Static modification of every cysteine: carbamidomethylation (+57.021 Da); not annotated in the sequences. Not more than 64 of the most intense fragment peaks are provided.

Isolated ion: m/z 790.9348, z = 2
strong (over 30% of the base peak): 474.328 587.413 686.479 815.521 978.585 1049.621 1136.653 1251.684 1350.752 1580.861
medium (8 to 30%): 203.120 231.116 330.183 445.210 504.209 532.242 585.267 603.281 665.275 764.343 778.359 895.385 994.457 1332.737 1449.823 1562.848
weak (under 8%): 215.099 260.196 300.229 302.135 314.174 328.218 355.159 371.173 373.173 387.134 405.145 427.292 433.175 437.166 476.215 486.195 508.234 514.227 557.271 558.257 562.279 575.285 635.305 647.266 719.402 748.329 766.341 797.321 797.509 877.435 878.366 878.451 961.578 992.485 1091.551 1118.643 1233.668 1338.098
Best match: MVVDSAYEVIK(hib)LK
Probability correct: 90%
Modified residues: hydroxyisobutyrylation on K11
Chemical formula: C72H121N15O22S
Calculated mass: 1579.8531 Da
Mass error: +1.2 ppm
Matched intensity: 84%
Bonds covered: 11 of 12
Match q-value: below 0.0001
From protein: L-lactate dehydrogenase B chain (Ldhb, P16125)
Species: Mus musculus
Measured neutral mass: 1579.855 Da
Identified fragments:
mz,ion
260.20,y2
474.33,y3
587.41,y4
686.48,y5
815.52,y6
978.59,y7
1049.62,y8
1136.65,y9
1251.68,y10
1350.75,y11
1449.82,y12
231.12,b2
330.18,b3
445.21,b4
532.24,b5
603.28,b6
766.34,b7
895.39,b8
994.46,b9
797.51,y6-H2O
1118.64,y9-H2O
1233.67,y10-H2O
1332.74,y11-H2O
514.23,b5-H2O
585.27,b6-H2O
748.33,b7-H2O
203.12,a2
575.29,a6
1580.86,prec
302.14,int VDS
373.17,int VDSA
427.29,int VIK(hib)
437.17,int DSAY

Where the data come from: The sample material stems from Mus musculus. Recorded for this sample: material: kidney. The protease used was trypsin. The spectra were recorded on timsTOF Pro. Processing: isotope clusters collapsed and converted to charge 1; other peaks left as measured.